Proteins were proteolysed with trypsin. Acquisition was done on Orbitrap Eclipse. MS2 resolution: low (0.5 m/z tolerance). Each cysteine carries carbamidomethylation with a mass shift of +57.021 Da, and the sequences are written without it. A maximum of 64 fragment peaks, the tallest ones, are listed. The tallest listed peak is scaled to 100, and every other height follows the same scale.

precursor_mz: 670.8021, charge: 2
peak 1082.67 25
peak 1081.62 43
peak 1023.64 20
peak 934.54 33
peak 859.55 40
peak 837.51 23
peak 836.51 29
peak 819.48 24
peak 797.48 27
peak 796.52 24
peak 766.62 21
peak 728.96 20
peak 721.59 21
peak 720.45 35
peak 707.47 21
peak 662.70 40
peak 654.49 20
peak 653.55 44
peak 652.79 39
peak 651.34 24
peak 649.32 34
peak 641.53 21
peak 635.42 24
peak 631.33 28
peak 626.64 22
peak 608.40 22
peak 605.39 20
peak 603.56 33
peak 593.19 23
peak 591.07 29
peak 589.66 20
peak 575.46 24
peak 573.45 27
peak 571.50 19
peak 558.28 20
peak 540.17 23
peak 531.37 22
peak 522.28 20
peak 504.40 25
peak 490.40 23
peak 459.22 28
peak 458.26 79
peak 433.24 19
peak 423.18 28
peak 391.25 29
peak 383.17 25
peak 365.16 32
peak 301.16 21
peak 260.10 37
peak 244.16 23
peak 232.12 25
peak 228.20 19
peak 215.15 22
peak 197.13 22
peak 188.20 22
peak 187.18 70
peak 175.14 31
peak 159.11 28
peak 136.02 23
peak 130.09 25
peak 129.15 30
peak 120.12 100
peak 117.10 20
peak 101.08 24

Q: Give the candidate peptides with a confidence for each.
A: VCFDVFDPEGR (confidence 99%)

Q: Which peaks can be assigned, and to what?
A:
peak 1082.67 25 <y9+ isotope>
peak 1081.62 43 <y9+>
peak 1023.64 20 <?>
peak 934.54 33 <y8+>
peak 859.55 40 <?>
peak 837.51 23 <?>
peak 836.51 29 <?>
peak 819.48 24 <y7+>
peak 797.48 27 <?>
peak 796.52 24 <?>
peak 766.62 21 <?>
peak 728.96 20 <?>
peak 721.59 21 <y6+ isotope>
peak 720.45 35 <y6+>
peak 707.47 21 <?>
peak 662.70 40 <precursor-NH3++>
peak 654.49 20 <?>
peak 653.55 44 <?>
peak 652.79 39 <?>
peak 651.34 24 <?>
peak 649.32 34 <?>
peak 641.53 21 <?>
peak 635.42 24 <?>
peak 631.33 28 <?>
peak 626.64 22 <?>
peak 608.40 22 <?>
peak 605.39 20 <?>
peak 603.56 33 <?>
peak 593.19 23 <?>
peak 591.07 29 <?>
peak 589.66 20 <?>
peak 575.46 24 <?>
peak 573.45 27 <y5+>
peak 571.50 19 <?>
peak 558.28 20 <?>
peak 540.17 23 <?>
peak 531.37 22 <?>
peak 522.28 20 <b4+>
peak 504.40 25 <b4-H2O+>
peak 490.40 23 <?>
peak 459.22 28 <y4+ isotope>
peak 458.26 79 <y4+>
peak 433.24 19 <?>
peak 423.18 28 <?>
peak 391.25 29 <?>
peak 383.17 25 <?>
peak 365.16 32 <?>
peak 301.16 21 <?>
peak 260.10 37 <b2+>
peak 244.16 23 <?>
peak 232.12 25 <y2+ or a2+>
peak 228.20 19 <?>
peak 215.15 22 <y2-NH3+>
peak 197.13 22 <?>
peak 188.20 22 <?>
peak 187.18 70 <?>
peak 175.14 31 <y1+>
peak 159.11 28 <?>
peak 136.02 23 <?>
peak 130.09 25 <?>
peak 129.15 30 <?>
peak 120.12 100 <F immonium>
peak 117.10 20 <?>
peak 101.08 24 <?>

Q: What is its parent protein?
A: Calmodulin (TGME49_226040, A0A125YWI5), residues 106 to 116.

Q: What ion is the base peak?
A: The m/z 120.12 peak is F immonium, meaning the immonium ion of phenylalanine.

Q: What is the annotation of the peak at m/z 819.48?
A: The m/z 819.48 peak is y7+, meaning the last 7 residues (VFDPEGR), charge 1+.

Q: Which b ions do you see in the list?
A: b2 and b4.